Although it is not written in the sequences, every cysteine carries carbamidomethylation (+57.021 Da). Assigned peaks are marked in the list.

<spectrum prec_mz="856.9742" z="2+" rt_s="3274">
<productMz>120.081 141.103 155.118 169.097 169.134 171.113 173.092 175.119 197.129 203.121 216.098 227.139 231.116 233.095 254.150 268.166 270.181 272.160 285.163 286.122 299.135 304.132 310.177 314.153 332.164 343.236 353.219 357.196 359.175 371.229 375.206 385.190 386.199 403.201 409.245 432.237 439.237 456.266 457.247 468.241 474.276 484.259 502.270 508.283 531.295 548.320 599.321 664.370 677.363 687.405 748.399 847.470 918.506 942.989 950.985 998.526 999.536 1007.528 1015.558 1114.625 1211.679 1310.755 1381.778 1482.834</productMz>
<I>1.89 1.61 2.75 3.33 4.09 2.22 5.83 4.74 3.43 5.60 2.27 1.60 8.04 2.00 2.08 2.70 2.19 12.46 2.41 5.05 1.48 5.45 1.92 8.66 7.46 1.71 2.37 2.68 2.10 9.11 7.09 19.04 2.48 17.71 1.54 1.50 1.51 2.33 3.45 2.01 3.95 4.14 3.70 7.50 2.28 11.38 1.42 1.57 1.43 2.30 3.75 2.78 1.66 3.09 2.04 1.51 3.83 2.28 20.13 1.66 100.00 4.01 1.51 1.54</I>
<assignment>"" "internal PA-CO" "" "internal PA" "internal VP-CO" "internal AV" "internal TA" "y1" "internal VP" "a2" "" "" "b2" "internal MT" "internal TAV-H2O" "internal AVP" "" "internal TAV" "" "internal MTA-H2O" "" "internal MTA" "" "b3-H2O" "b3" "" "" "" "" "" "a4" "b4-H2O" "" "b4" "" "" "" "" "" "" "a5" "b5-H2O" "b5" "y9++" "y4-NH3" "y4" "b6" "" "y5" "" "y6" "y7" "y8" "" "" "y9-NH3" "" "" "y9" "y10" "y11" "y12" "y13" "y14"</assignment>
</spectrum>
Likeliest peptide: VMTAVPVPAVAEPYIR
Confidence: almost certain
Alternative assignments: none
Modified residues: none
From protein: Uridylate kinase (pyrH, Q0RBL9)
Order not shown by the fragments: V1-M2, P13-I15

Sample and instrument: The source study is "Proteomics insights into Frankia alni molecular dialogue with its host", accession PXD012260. Sample from Frankia alni ACN14a. The sample: strain: ACN14a. The peptides come from proteins digested with trypsin. Data acquired on Q Exactive.